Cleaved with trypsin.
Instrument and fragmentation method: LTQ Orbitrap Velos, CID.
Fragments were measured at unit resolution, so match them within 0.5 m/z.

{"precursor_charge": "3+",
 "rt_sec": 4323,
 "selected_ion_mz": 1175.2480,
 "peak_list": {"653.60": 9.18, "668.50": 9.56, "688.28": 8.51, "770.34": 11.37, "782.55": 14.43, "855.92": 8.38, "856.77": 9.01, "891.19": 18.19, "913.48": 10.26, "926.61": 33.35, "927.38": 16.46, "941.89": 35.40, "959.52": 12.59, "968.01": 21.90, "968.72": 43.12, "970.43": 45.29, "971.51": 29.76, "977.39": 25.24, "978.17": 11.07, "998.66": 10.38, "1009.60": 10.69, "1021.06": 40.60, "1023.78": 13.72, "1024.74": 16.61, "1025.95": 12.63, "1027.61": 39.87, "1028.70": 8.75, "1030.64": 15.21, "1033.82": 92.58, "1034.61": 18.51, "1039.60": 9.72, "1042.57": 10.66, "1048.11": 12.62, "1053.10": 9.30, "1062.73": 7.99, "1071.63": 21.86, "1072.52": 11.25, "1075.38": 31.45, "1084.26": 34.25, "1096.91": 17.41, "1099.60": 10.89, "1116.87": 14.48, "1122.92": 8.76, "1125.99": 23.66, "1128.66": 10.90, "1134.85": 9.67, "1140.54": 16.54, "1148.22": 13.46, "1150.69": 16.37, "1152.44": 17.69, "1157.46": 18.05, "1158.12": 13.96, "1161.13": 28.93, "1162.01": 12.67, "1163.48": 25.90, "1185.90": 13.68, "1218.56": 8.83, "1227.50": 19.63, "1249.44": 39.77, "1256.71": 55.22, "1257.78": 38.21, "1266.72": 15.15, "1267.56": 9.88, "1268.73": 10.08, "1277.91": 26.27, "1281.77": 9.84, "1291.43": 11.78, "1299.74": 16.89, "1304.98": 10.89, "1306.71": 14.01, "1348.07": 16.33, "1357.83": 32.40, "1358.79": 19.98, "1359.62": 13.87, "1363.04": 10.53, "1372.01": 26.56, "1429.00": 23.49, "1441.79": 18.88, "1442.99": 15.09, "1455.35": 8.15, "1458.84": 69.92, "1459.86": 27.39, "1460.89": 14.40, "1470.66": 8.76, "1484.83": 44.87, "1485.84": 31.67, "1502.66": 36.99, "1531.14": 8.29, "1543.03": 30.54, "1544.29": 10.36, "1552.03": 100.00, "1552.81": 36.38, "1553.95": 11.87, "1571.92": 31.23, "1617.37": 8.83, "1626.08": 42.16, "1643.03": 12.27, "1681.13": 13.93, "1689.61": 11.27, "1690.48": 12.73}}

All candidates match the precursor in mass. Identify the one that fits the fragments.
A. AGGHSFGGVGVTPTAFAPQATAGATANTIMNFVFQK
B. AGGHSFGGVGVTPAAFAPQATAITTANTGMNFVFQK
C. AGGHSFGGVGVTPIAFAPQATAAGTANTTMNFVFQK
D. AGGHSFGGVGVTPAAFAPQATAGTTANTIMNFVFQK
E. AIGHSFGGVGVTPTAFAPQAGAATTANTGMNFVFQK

Selected: B, AGGHSFGGVGVTPAAFAPQATAITTANTGMNFVFQK. The matched b and y ions number 15 for A, 33 for B, 18 for C, 23 for D and 21 for E.

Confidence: firm, 99%
Fragment matches: 668.50 -> y(5), 782.55 -> y(6), 891.19 -> b(20)(2+), 913.48 -> y(7), 926.61 -> b(11), 941.89 -> b(21)(2+), 970.43 -> y(8), 971.51 -> y(8) isotope, 977.39 -> b(22)(2+), 1009.60 -> b(12)-H2O, 1027.61 -> b(12), 1028.70 -> b(12) isotope, 1033.82 -> b(23)(2+), 1071.63 -> y(9), 1072.52 -> y(9) isotope, 1075.38 -> b(24)-H2O(2+), 1084.26 -> b(24)(2+), 1134.85 -> b(25)(2+), 1227.50 -> b(27)(2+), 1249.44 -> y(24)(2+), 1256.71 -> y(11), 1257.78 -> y(11) isotope, 1266.72 -> b(15), 1267.56 -> b(15) isotope, 1277.91 -> b(28)(2+), 1299.74 -> y(25)(2+), 1357.83 -> y(12), 1358.79 -> y(12) isotope, 1372.01 -> b(30)(2+), 1429.00 -> b(31)(2+), 1441.79 -> y(13)-NH3, 1458.84 -> y(13), 1459.86 -> y(13) isotope, 1484.83 -> b(17), 1485.84 -> b(17) isotope, 1502.66 -> b(32)(2+), 1543.03 -> b(33)-H2O(2+), 1552.03 -> b(33)(2+), 1571.92 -> y(14), 1643.03 -> y(15), 1689.61 -> b(35)(2+) or y(34)-H2O(2+)